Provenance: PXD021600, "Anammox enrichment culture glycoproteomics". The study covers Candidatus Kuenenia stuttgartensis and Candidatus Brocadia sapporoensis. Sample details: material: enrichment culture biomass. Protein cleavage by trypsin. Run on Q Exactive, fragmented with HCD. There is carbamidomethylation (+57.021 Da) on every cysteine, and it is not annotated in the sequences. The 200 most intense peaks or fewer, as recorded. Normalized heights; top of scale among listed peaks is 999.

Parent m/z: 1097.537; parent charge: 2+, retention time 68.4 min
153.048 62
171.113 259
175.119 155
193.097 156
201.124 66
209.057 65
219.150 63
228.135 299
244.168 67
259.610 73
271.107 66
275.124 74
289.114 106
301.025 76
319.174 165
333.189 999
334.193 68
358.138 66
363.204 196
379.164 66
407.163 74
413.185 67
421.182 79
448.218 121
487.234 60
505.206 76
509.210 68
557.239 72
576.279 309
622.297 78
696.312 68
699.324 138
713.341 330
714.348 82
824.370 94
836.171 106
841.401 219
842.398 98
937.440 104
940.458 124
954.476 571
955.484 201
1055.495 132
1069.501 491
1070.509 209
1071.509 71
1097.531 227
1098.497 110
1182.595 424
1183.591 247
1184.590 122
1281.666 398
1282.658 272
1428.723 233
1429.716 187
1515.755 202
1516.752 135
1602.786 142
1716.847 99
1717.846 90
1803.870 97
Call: no reliable match